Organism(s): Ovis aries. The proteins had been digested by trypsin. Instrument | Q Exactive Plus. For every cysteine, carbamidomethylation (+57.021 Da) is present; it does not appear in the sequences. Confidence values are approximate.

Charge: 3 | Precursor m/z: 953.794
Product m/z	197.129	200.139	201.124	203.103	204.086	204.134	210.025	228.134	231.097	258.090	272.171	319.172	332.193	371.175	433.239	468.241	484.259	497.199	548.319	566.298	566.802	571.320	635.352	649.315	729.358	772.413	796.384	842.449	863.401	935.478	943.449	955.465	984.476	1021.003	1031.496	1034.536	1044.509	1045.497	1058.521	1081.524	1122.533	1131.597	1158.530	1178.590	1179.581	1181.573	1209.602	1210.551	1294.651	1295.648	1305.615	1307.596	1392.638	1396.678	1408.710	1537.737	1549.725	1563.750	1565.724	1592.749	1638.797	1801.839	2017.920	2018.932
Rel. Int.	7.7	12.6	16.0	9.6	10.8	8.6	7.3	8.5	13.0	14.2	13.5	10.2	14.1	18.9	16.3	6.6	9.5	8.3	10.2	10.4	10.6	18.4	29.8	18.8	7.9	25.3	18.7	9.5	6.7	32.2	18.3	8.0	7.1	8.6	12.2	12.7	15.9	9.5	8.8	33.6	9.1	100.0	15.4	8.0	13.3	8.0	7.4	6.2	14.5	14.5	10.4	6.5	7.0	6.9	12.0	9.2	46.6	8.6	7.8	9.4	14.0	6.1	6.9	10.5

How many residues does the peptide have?
The peptide has 23 residues.

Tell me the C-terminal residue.
Arginine, written R.

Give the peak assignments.
272.17 is y2, 548.32 is y4, 635.35 is y5, 772.41 is y6, 935.48 is y7, 468.24 is y7²⁺, 1034.54 is y8, 1131.60 is y9, 566.30 is y9²⁺, 1294.65 is y10, 1408.71 is y11, 1537.74 is y12, 1638.80 is y13, 1801.84 is y14, 2017.92 is y16, 1122.53 is y18²⁺, 231.10 is b2, 729.36 is b6, 842.45 is b7, 1058.52 is b9, 1565.72 is b13, 1305.62 is b11-NH3, 203.10 is a2, 197.13 is PV internal, 201.12 is LS internal, 258.09 is PC internal, 371.18 is PCL internal, 484.26 is PCLL internal, 566.80 is y9²⁺ iso1, 1295.65 is y10 iso1, 2018.93 is y16 iso1

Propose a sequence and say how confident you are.
TEKPCLLSEYTENYPVYHSYLPR (99%)

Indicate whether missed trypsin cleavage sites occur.
No missed cleavages.

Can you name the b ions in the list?
b2, b6, b7, b9 and b13.

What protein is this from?
Stabilizer of axonemal microtubules 1 (JEQ12_009204, A0A836AFM1), residues 31 to 53; it is shared, with other genes numbering 1.